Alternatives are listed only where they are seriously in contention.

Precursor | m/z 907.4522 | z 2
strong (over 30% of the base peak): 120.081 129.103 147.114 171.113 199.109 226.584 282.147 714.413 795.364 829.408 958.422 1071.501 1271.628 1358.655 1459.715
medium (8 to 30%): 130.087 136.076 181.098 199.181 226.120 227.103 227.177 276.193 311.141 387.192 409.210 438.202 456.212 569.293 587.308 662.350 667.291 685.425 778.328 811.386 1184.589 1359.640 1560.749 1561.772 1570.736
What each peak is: 147.114 = y1 +K | 409.210 = y3 +FD | 667.291 = y5 +EE | 795.364 = y6 +Q | 958.422 = y7 +Y | 1071.501 = y8 +L | 1184.589 = y9 +L | 1271.628 = y10 +S | 1358.655 = y11 +S | 1459.715 = y12 +T | 1560.749 = y13 +T | 829.408 = y14++ +P | 130.087 = y1-NH3 | 778.328 = y6-NH3 | 129.103 = a2 | 171.113 = int(PT-CO) | 181.098 = int(PT-H2O) | 199.109 = int(PT) | 199.181 = int(LL-CO) | 227.177 = int(LL) | 387.192 = int(PTTS) | 587.308 = int(PTTSSL) | 120.081 = imm(F) | 136.076 = imm(Y)
Candidate: GVPTTSSLLYQEEFDK
Reliability: almost certain, 99%
Also possible: none close
Chemical formula: C81H124N18O29 | Calculated mass: 1812.8782 Da | Precursor error: +6.4 ppm | Matched intensity: 73% | Neutral mass: 1812.890 Da | Peptide ends: one end was not made by the enzyme | Residues the ladder does not order: G1-V2, F14-D15

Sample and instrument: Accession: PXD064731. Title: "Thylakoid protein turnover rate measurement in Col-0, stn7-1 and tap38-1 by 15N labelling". Sample species: Arabidopsis thaliana. The sample: strain: Col-0; genotype: wild type; treatment: 15N metabolic labelling. The digesting enzyme was trypsin. Recorded with HCD fragmentation (instrument: Orbitrap Exploris 240).